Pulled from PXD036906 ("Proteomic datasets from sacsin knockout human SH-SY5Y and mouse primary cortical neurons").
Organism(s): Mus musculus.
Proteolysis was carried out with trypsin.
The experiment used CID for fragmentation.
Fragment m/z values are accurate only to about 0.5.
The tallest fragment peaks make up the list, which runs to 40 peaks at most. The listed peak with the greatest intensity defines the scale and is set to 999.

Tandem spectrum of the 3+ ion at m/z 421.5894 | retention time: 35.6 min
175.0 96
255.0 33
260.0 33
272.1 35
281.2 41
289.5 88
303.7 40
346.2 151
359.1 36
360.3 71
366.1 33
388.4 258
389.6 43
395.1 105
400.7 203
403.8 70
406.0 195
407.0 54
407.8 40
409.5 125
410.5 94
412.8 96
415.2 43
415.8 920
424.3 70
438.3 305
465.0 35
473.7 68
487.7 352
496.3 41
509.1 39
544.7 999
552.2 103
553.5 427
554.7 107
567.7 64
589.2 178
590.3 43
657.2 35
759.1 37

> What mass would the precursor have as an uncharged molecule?
1261.746 Da, calculated as (m/z − 1.00728) × 3.

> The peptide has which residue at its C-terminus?
Residue: arginine (R).

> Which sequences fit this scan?
[+229.1629]-RGYIGVVNR (almost certain)

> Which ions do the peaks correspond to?
y5 544.7, y4 487.7, b6^2 438.3, y3 388.4, y2 289.5

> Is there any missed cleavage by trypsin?
1, after R1.

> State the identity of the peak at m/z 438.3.
The m/z 438.3 peak is b6^2, meaning the first 6 residues (RGYIGV), charge 2+.

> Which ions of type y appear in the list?
y2, y3, y4 and y5.

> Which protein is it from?
Dynamin-1 (Dnm1, P39053), residues 229 to 237; number of other genes with the same peptide: 1.